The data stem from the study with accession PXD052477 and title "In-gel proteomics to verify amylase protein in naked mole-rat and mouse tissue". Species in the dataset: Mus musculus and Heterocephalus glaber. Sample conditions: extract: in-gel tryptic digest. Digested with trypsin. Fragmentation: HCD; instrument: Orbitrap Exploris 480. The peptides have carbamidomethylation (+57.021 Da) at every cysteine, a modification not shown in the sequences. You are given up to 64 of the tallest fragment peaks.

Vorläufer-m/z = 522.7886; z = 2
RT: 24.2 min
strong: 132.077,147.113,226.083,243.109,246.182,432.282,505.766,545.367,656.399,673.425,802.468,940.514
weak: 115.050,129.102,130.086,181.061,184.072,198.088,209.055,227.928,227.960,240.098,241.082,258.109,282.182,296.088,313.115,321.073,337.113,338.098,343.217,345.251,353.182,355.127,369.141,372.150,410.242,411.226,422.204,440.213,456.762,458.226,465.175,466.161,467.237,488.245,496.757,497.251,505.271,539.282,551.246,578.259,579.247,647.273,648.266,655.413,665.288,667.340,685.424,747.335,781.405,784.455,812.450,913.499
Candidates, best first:
- NQEQLSVVK (99%)
Modified residues: none; Chemical formula: C44H77N13O16; Monoisotopic mass: 1043.5611 Da; Share of listed intensity explained: 57%; Bonds covered: 7 of 8; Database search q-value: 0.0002; Protein: Nebulette isoform X2 (Nebl, A0AAX6REK6); Species: Heterocephalus glaber; Stretches of unproven order: N1-Q2
Interpreted peaks: 147.113 y1+, 246.182 y2+, 345.251 y3+, 432.282 y4+, 545.367 y5+, 673.425 y6+, 802.468 y7+, 243.109 b2+, 372.150 b3+, 129.102 y1-H2O+, 130.086 y1-NH3+, 655.413 y6-H2O+, 656.399 y6-NH3+, 784.455 y7-H2O+, 913.499 y8-NH3+, 456.762 y8-H2O++, 226.083 b2-NH3+, 355.127 b3-NH3+, 240.098 QE-H2O internal, 258.109 QE internal, 458.226 EQLS internal